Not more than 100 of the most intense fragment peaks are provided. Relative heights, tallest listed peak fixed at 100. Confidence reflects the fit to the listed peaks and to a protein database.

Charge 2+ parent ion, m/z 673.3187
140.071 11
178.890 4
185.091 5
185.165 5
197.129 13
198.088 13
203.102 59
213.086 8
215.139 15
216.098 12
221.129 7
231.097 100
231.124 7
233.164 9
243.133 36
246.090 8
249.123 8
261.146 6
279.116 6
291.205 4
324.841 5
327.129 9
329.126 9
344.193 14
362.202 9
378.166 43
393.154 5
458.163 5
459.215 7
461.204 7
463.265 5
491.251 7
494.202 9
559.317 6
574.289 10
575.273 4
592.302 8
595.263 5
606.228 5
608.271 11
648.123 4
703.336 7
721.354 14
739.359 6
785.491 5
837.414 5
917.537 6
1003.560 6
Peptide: TEFLTFMNTEL (confidence 99%)
Mods: none | Elemental formula: C61H92N12O20S | Bond coverage: 6 of 10 | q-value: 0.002 | Peptide ends: one end was not made by the enzyme | Residues whose order the peaks leave open: T1-E2, M7-T9, E10-L11
Peak identities:
int LT-H2O 197.129
int NT-H2O 198.088
a2+ 203.102
b2-H2O+ 213.086
int LT 215.139
int NT 216.098
int TF-CO 221.129
b2+ 231.097
y2-H2O+ 243.133
int MN 246.090
int TF 249.123
y2+ 261.146
int FM 279.116
b3+ 378.166
y4-NH3+ 459.215
b4+ 491.251
b5-H2O+ 574.289
b5+ 592.302
b6-H2O+ 721.354
b6+ 739.359

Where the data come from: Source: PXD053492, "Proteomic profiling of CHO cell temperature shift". In terms of species, the sample is from Cricetulus griseus. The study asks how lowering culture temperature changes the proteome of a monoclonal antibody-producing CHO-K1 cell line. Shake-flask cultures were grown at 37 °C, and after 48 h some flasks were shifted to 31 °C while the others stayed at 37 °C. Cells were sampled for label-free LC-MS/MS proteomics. Recorded for this sample: strain: CHO-K1 (monoclonal antibody producing); material: cells; medium: SFM-II; treatment: temperature shift to 31 °C. Enzyme: trypsin. Which instrument and fragmentation? Orbitrap Eclipse and HCD.